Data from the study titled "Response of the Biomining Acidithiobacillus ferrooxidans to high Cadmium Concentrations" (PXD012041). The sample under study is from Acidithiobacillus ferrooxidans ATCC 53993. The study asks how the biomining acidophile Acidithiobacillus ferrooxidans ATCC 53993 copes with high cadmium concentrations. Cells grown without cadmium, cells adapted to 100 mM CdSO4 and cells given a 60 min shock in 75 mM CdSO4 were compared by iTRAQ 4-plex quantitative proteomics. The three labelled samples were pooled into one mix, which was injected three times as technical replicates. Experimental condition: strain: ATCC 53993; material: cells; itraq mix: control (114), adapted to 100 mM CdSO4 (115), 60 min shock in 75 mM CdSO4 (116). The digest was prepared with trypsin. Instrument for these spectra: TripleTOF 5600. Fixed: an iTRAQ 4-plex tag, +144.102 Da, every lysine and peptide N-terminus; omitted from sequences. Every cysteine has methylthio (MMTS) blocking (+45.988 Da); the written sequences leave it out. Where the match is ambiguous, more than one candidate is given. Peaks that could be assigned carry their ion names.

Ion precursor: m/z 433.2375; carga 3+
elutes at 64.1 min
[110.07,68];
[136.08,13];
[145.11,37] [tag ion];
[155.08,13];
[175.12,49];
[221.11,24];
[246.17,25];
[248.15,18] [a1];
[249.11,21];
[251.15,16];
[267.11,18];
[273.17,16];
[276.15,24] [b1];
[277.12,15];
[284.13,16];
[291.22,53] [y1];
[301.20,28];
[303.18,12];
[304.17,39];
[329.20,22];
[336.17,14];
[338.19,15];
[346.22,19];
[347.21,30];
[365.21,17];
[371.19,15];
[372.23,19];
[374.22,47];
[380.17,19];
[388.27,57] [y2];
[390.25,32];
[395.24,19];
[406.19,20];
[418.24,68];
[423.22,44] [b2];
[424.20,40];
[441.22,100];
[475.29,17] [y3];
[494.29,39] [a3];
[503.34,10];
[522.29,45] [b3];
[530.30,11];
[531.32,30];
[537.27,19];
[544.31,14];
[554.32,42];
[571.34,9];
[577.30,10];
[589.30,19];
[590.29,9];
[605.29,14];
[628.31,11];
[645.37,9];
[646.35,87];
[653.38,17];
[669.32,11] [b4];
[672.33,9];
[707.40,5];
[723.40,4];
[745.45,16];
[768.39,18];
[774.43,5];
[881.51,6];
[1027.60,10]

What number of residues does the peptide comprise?
Peptide length = 9 residues.

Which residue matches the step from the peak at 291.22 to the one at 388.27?
They sit 97.05 apart, and that matches proline (P) (residue mass 97.05).

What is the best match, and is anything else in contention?
MFVM(ox)PGSPK, 0.98